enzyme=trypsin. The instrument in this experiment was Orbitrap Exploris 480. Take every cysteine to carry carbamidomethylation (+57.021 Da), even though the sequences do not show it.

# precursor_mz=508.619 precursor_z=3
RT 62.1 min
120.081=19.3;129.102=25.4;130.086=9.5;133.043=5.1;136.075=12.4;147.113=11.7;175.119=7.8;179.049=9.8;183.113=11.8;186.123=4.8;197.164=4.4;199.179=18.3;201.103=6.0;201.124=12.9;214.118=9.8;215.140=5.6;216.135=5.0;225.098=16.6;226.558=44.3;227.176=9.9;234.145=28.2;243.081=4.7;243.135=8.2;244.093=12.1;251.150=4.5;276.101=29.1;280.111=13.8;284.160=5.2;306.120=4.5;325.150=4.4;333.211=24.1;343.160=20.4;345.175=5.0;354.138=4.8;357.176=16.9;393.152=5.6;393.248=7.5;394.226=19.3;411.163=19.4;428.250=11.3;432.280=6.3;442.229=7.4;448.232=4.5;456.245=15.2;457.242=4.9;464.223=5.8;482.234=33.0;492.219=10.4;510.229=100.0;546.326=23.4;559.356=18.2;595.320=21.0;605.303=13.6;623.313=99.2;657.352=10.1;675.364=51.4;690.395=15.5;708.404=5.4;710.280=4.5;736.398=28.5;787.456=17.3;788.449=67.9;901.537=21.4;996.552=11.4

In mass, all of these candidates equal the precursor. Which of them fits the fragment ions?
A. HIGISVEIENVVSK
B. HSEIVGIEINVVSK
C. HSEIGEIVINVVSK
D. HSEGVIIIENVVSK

Best fit: D

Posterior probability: 99%
Annotation:
129.102,y_1-18
130.086,y_1-17
147.113,y_1
186.123,internal-NV-28
199.179,internal-II-28
214.118,internal-NV
215.140,internal-IE-28
216.135,y_2-18
225.098,b_2
227.176,internal-II
234.145,y_2
243.135,internal-IE
244.093,internal-EN
325.150,internal-ENV-18
333.211,y_3
343.160,internal-ENV
354.138,b_3
357.176,internal-IEN
393.152,b_4-18
411.163,b_4
432.280,y_4
442.229,internal-ENVV
456.245,internal-IENV
482.234,a_5
492.219,b_5-18
510.229,b_5
546.326,y_5
595.320,a_6
605.303,b_6-18
623.313,b_6
657.352,y_6-18
675.364,y_6
708.404,a_7
736.398,b_7
788.449,y_7
901.537,y_8